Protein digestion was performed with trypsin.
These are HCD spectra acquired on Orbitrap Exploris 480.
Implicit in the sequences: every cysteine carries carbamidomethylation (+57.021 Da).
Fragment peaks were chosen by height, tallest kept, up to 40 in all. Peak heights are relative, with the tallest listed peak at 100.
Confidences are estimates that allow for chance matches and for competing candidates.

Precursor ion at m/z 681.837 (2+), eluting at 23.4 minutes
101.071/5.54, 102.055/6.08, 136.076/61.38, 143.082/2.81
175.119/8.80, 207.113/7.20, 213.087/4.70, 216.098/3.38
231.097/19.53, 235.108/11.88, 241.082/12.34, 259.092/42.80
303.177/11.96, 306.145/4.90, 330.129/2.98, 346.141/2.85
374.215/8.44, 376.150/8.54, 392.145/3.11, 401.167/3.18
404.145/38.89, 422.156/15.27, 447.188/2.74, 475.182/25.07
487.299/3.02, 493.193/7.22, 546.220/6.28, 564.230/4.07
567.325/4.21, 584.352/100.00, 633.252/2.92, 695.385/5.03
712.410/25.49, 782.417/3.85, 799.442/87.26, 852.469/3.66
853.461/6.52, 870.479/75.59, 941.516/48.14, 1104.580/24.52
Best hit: EEYAASQPLAGAR
Assignment confidence: near certain, 99%
Theoretical neutral mass: 1361.6575 Da | Backbone bonds with an ion: 10 of 12 | Protein match: Adenosylhomocysteinase (ahcY, A0AA37BWN3) | Residues: 39-51 | Protein's organism: Streptomyces albidoflavus | Residues whose order the peaks leave open: G11-A12
Explained peaks:
  101.07 imm(Q)
  102.06 a1
  136.08 imm(Y)
  143.08 int. AA
  175.12 y1
  207.11 int. YA-CO
  216.10 int. SQ
  231.10 a2
  235.11 int. YA
  241.08 b2-H2O
  259.09 b2
  303.18 y3
  306.15 int. YAA
  374.22 y4
  404.15 b3-H2O
  422.16 b3
  475.18 b4-H2O
  487.30 y5
  493.19 b4
  546.22 b5-H2O
  564.23 b5
  567.33 y6-NH3
  584.35 y6
  633.25 b6-H2O
  695.39 y7-NH3
  712.41 y7
  782.42 y8-NH3
  799.44 y8
  852.47 y9-H2O
  853.46 y9-NH3
  870.48 y9
  941.52 y10
  1104.58 y11